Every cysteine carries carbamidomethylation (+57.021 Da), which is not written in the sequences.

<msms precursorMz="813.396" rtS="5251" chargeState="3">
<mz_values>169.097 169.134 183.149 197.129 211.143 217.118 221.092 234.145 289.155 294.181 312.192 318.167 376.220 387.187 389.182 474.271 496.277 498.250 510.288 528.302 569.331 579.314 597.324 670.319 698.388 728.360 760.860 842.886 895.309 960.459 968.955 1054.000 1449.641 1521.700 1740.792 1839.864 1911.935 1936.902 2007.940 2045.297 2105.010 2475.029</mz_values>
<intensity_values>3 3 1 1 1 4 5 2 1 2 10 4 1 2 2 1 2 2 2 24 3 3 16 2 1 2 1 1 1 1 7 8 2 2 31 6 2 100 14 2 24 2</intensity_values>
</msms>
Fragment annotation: y2 +SK = 234.145 | y4 +AA = 376.220 | y13 = 1449.641 | y14(2+) +A = 760.860 | y16 +GY = 1740.792 | y17 +V = 1839.864 | y18 +P = 1936.902 | y18(2+) = 968.955 | y19 +A = 2007.940 | y20 +P = 2105.010 | b2 +YG = 221.092 | b7 = 698.388 | y2-NH3 = 217.118 | y18-NH3(2+) = 960.459 | internal PA = 169.097 | internal PV-CO = 169.134 | internal LP-CO = 183.149 | internal PV = 197.129 | internal LP = 211.143
Leading candidate: YGLPAPVGYACTTPREAEEAASK (probable)
Calculated monoisotopic mass: 2437.1584 Da; Explained intensity: 69%; Bonds covered: 10 of 22; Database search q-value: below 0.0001; Residues whose order the peaks leave open: Y1-G2, G8-Y9, C11-E19, S22-K23

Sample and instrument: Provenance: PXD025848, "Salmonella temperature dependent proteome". Organism: Salmonella enterica subsp. enterica serovar Typhimurium str. 14028S. Enzymatic digestion was performed using trypsin. Acquisition instrument: Q Exactive.